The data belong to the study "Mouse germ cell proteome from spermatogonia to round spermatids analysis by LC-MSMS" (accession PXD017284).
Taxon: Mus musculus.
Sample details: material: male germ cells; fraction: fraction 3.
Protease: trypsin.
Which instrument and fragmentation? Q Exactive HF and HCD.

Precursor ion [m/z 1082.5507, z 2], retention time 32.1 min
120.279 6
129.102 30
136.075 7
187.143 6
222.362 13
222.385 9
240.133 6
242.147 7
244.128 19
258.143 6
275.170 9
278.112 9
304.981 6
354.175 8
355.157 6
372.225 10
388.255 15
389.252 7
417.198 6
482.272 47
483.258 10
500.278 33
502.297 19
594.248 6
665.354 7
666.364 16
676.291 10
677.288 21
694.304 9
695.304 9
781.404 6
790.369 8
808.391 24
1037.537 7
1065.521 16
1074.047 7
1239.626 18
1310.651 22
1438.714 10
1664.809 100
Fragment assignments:
1037.537 → y(9)
1239.626 → y(11)
1310.651 → y(12)
1438.714 → y(13)
1664.809 → y(15)
244.128 → b(2)
372.225 → b(3)
500.278 → b(4)
482.272 → b(4)-H2O
483.258 → b(4)-NH3
1074.047 → p-NH3++
240.133 → internal-VAS-H2O
258.143 → internal-VAS
355.157 → internal-QPE
136.075 → imm Y
Best hit: KDKQPEQATTSNQVASLYR
Estimated confidence: 90%
Also possible: none in contention
Monoisotopic mass: 2163.0920 Da
Precursor mass error: -2.4 ppm
Intensity explained: 52%
Bond coverage: 7 of 18
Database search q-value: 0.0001
Neutral mass: 2163.087 Da
Residues whose order the peaks leave open: K1-D2, P5-E6, S11-R19